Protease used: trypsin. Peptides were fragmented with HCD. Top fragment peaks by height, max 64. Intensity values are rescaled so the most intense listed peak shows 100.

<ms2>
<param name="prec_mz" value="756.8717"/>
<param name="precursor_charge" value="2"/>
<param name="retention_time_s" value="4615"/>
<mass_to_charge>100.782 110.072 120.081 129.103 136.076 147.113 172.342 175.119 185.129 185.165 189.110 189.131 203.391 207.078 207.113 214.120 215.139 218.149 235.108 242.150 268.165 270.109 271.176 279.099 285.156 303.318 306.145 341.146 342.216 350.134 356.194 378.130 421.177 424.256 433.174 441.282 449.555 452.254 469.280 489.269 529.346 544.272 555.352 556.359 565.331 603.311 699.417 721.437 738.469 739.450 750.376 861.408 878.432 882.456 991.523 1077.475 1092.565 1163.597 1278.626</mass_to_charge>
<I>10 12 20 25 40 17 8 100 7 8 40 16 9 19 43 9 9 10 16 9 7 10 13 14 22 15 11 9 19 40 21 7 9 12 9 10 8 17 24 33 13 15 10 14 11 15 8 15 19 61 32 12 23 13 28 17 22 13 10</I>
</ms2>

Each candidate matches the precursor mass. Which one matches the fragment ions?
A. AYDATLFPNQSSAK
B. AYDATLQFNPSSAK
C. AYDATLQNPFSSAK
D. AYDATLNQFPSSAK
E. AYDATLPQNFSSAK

B
Matched b and y ion counts: 10 for A, 13 for B, 11 for C, 11 for D and 10 for E.

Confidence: secure, 99%
Identified fragments: a2 207.113 | immonium Y 136.076 | b3 350.134 | y5 489.269 | y7 750.376 | y9 991.523 | y1-H2O 129.103 | y8 878.432 | y10 1092.565 | immonium F 120.081 | y1 147.113 | b2 235.108 | y6 603.311 | y11 1163.597 | y8-NH3 861.408 | y12 1278.626 | y2 218.149 | b4 421.177